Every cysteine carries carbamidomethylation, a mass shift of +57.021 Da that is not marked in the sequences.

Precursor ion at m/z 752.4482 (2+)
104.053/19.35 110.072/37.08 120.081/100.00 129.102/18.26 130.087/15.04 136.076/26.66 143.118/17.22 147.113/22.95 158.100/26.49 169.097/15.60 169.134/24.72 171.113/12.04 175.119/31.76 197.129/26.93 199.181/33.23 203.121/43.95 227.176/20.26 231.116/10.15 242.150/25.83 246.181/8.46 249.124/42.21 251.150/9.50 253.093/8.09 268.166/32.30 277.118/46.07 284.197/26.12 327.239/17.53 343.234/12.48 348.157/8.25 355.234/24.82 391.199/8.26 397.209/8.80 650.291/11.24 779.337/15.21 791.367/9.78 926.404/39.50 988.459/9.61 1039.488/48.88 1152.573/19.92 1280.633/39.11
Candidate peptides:
1. PAVEVILTVLHAGGK (doubtful)
Ions assigned:
m/z 110.072: imm(H)
m/z 129.102: y1-18
m/z 130.087: y1-17
m/z 147.113: y1
m/z 169.097: b2
m/z 268.166: b3
m/z 397.209: b4

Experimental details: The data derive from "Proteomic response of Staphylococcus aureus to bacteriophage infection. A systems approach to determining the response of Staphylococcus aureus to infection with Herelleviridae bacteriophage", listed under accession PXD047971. Sample origin: Staphylococcus aureus. Experimental condition: strain: SA191REV (sequence type 239); material: cells; medium: LB. Enzymatic digestion was performed using trypsin. What were the spectra measured on? Q Exactive HF.